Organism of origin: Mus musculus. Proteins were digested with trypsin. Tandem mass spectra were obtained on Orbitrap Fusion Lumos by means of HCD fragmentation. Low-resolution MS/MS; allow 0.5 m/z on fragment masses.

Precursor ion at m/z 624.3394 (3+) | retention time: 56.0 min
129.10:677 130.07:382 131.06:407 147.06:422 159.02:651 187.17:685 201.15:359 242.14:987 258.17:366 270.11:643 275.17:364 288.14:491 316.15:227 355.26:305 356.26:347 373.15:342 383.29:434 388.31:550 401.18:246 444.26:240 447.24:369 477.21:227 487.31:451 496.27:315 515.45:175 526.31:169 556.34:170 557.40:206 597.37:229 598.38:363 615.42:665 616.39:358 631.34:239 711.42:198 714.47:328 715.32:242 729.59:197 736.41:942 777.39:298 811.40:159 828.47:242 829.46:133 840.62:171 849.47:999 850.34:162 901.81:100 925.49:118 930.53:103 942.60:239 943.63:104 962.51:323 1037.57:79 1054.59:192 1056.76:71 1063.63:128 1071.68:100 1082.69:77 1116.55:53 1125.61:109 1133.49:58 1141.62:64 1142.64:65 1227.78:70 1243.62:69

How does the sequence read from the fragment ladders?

A precursor at m/z 624.3394 with charge 3+ means a neutral mass of 1869.996 Da.

Reading the y ions from the C-terminus, with water plus a proton (19.018) as the start:
y1 147.06: +128.04 = K/Q
y2 275.17: +128.11 = K/Q
y3 388.31: +113.14 = L/I
y4 487.31: +99.00 = V
y5 615.42: +128.11 = K/Q
y6 714.47: +99.05 = V
y7 828.47: +114.00 = N
y8 942.60: +114.13 = N
y9 1071.68: +129.08 = E
y10 1142.64: +70.96 = A
y11 1243.62: +100.98 = T
From the final y ion to the whole peptide (MH+): 627.38 = an unresolved gap

b ladder, starting at 1.007 for a proton, read from the N-terminus:
b2 242.14: +241.13 = a gap, perhaps K/Q + L/I
b3 373.15: +131.01 = M
b4 444.26: +71.11 = A
b5 557.40: +113.14 = L/I

Given the precursor mass, the b ion at 557.40 and the y ion at 1243.62 break bonds that are 70.99 apart: A

That gives [gap 241.13]MALATAENNV(K/Q)VL(K/Q)(K/Q); these steps do not settle the rest. L stands for leucine or isoleucine, which have the same mass.

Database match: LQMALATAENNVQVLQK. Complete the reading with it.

241.13: LQ, 241.143 by calculation
Total: 1869.998 Da calculated, 1869.996 Da from the precursor.

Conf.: 0.99
What each peak is:
| m/z | ion |
|---|---|
| 129.10 | y(1)-H2O |
| 147.06 | y(1) |
| 242.14 | b(2) |
| 258.17 | y(2)-NH3 |
| 275.17 | y(2) |
| 373.15 | b(3) |
| 388.31 | y(3) |
| 401.18 | b(8) 2+ |
| 444.26 | b(4) |
| 487.31 | y(4) |
| 557.40 | b(5) |
| 597.37 | y(5)-H2O |
| 598.38 | y(5)-NH3 |
| 615.42 | y(5) |
| 616.39 | y(5) isotope |
| 711.42 | b(7)-H2O |
| 714.47 | y(6) |
| 811.40 | y(7)-NH3 |
| 828.47 | y(7) |
| 829.46 | y(7) isotope |
| 925.49 | y(8)-NH3 |
| 942.60 | y(8) |
| 943.63 | y(8) isotope |
| 1054.59 | y(9)-NH3 |
| 1071.68 | y(9) |
| 1125.61 | y(10)-NH3 |
| 1142.64 | y(10) |
| 1243.62 | y(11) |